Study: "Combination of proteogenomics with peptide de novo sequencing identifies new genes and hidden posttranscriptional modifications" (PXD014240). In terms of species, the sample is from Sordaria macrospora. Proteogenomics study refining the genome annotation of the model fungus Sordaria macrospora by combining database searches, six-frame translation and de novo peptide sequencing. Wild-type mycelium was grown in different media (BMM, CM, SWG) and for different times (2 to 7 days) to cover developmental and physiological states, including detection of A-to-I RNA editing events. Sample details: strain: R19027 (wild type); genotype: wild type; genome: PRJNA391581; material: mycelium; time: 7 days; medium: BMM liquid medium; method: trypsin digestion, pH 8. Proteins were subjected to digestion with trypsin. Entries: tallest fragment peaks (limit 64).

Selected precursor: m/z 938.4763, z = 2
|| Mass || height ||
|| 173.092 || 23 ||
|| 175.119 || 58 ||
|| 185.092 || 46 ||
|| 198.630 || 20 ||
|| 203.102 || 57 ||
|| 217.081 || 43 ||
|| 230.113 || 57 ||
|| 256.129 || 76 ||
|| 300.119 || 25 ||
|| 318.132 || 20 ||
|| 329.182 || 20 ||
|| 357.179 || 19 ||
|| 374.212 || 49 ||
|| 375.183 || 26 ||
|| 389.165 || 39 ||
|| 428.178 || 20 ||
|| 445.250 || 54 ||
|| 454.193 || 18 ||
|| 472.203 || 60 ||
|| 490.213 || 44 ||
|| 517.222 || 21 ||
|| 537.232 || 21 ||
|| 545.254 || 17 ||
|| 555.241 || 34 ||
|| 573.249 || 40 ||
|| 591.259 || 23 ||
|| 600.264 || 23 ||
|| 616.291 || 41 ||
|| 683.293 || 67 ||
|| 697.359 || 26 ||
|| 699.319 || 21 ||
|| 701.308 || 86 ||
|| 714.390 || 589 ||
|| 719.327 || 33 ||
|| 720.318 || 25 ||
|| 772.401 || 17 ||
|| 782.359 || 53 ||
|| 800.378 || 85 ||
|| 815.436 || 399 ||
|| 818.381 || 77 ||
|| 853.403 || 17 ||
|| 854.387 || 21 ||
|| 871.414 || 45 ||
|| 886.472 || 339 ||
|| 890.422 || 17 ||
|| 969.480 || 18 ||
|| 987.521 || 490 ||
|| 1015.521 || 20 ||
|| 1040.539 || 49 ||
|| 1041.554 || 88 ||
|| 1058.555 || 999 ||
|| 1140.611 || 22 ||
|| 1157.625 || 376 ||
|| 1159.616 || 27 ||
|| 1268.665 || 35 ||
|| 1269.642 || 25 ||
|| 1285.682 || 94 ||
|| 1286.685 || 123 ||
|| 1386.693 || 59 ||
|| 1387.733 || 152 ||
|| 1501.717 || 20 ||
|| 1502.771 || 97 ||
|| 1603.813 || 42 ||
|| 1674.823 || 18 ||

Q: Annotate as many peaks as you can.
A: 175.119 y1 +R | 374.212 y3 +AQ | 445.250 y4 +A | 714.390 y7 +PTA | 815.436 y8 +T | 886.472 y9 +A | 987.521 y10 +T | 1058.555 y11 +A | 1157.625 y12 +V | 1285.682 y13 +Q | 203.102 b2 +TT | 375.183 b4 +AT | 490.213 b5 +D | 591.259 b6 +T | 719.327 b7 +Q | 818.381 b8 +V | 697.359 y7-NH3 | 1040.539 y11-H2O | 1140.611 y12-NH3 | 1268.665 y13-NH3 | 185.092 b2-H2O | 256.129 b3-H2O | 357.179 b4-H2O | 472.203 b5-H2O | 573.249 b6-H2O | 701.308 b7-H2O | 800.378 b8-H2O | 871.414 b9-H2O | 173.092 int. TA | 217.081 int. TD | 230.113 int. TQ | 329.182 int. TQV | 389.165 int. TATD | 1286.685 y13+i

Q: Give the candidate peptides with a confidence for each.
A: TTATDTQVATATPTAAAQR (very high)

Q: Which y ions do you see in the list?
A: y1, y3, y4, y7, y8, y9, y10, y11, y12 and y13.